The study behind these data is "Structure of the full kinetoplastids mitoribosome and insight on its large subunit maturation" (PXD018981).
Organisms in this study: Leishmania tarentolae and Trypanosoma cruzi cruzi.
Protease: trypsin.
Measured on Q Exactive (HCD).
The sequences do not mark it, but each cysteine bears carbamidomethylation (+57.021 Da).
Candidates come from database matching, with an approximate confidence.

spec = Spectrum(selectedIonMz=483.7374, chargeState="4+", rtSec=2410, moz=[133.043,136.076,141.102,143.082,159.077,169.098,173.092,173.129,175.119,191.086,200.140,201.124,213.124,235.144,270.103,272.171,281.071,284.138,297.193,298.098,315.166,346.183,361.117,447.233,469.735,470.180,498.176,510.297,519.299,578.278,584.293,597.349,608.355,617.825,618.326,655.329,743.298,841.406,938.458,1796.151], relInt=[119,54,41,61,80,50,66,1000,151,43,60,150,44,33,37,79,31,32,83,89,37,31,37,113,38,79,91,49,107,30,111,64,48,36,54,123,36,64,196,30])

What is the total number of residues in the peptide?
The peptide has 17 residues.

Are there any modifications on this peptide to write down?
No.

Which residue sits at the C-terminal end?
Arginine (R).

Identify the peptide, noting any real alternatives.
{"TVAECHPAKPWAHTNGR": "99%"}

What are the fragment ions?
175.119 [y1+] | 346.183 [y3+] | 447.233 [y4+] | 584.293 [y5+] | 655.329 [y6+] | 841.406 [y7+] | 938.458 [y8+] | 469.735 [y8++] | 617.825 [y11++] | 201.124 [b2+] | 284.138 [y5-NH3++] | 173.129 [a2+] | 141.102 [internal PA-CO] | 169.098 [internal PA] | 200.140 [internal AK] | 270.103 [internal CH-CO] | 297.193 [internal PAK] | 298.098 [internal CH] | 361.117 [internal AEC] | 498.176 [internal AECH] | 133.043 [immonium C(cam)] | 618.326 [y11++ isotope]

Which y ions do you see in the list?
y1, y3, y4, y5, y6, y7, y8 and y11.